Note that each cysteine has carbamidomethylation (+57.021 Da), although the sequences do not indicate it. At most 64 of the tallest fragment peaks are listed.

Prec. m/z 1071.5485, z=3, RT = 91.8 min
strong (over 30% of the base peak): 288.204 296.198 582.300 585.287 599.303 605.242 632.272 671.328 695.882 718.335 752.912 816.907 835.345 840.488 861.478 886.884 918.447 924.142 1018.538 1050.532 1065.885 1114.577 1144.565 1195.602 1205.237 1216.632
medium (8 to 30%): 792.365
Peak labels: 288.20 = y_2; 718.34 = y_6; 918.45 = y_8; 1114.58 = y_10; 695.88 = b_12++; 861.48 = b_15++; 1065.89 = precursor-NH3+++
Peptide candidates: {"DIMQNHLLQILALFAM(ox)ETPVSLDAEDIR": 0.60}

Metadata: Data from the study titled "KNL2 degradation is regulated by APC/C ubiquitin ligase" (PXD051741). The material is from Arabidopsis thaliana. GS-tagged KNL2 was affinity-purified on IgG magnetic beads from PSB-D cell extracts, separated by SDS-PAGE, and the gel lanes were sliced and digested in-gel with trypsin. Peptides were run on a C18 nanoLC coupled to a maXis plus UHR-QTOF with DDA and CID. Sample conditions: extract: IgG bead affinity purification, in-gel tryptic digest. The peptides come from proteins digested with trypsin. Data acquired on maXis.